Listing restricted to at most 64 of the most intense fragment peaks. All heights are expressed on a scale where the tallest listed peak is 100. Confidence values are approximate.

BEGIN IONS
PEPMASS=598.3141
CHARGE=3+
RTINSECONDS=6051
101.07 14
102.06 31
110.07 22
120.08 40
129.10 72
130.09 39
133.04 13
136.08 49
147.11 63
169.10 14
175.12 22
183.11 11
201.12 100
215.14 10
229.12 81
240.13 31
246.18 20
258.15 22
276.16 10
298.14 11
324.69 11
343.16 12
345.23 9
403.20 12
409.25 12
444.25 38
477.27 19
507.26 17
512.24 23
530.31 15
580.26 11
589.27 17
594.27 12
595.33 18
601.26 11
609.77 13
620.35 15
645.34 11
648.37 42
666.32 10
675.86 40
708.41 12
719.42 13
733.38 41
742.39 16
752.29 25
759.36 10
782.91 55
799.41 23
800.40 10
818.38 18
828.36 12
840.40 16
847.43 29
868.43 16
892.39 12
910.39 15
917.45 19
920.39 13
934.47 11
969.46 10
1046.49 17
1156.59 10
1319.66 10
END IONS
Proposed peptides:
  VEVN(deam)DRQGFVPAAYVK (confidence 98%)
PTMs: deamidation on N4; Calculated monoisotopic mass: 1791.9155 Da; Mass error: +2.7 ppm; Intensity explained: 56%; Bond coverage: 9 of 15; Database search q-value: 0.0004; Protein's organism: Homo sapiens; Precursor neutral mass: 1791.920 Da; Residues whose order the peaks leave open: D5-F9, P11-A13
Fragment assignments:
m/z 101.07: imm(Q)
m/z 102.06: imm(E)
m/z 120.08: imm(F)
m/z 129.10: y1-H2O
m/z 130.09: y1-NH3
m/z 136.08: imm(Y)
m/z 147.11: y1
m/z 169.10: internal-PA
m/z 201.12: a2
m/z 229.12: b2
m/z 240.13: internal-PAA
m/z 246.18: y2
m/z 324.69: y6(2+)
m/z 403.20: internal-PAAY
m/z 409.25: y3
m/z 648.37: y6
m/z 675.86: y12(2+)
m/z 733.38: y13(2+)
m/z 782.91: y14(2+)
m/z 847.43: y15(2+)
m/z 1046.49: b9

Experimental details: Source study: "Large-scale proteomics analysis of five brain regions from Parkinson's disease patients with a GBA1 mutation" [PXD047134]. Sample origin: Homo sapiens. Recorded for this sample: material: brain tissue; clinical group: idiopathic Parkinson's disease. The peptides come from proteins digested with trypsin. For these measurements the instrument was Q Exactive HF and fragmentation was done by HCD.